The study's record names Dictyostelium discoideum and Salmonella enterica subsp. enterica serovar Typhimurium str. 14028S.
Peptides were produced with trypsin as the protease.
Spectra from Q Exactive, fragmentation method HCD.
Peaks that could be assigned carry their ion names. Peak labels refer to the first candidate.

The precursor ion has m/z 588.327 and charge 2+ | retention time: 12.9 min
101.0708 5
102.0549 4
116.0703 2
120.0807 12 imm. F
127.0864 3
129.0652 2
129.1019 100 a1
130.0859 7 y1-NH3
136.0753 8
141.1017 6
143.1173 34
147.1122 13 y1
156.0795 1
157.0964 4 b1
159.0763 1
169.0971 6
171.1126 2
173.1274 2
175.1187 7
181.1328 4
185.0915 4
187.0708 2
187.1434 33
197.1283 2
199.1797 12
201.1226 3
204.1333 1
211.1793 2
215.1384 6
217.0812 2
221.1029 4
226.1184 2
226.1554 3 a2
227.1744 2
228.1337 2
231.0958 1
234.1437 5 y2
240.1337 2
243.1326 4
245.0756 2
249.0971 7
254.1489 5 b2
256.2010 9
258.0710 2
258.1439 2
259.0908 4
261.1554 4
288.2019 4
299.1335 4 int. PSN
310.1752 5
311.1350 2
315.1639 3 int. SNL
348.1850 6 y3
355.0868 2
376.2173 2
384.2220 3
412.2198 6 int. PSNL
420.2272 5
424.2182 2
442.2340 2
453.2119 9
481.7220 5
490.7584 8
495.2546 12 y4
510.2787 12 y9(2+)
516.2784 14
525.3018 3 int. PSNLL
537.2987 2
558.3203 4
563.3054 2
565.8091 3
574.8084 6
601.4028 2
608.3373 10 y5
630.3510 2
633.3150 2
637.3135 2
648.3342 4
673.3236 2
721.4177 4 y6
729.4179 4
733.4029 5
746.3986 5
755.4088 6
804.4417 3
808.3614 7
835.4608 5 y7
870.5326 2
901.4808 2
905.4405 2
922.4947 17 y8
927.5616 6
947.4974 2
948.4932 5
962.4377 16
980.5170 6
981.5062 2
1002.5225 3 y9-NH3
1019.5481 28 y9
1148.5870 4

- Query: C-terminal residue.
  K, that is, lysine.

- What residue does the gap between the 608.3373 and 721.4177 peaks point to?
  The spacing comes out at 113.0804. That corresponds to leucine or isoleucine (L/I), residue mass 113.0841.

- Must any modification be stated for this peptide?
  Yes, list carbamidomethylation on the N-terminus.

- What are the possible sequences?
  [+57.0215]-VPSNLLFNSK
Estimated confidence: very likely, 90%

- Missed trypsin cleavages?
  Missed sites: 0.

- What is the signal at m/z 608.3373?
  m/z 608.3373, ion y5, the last 5 residues (LFNSK), charge 1+.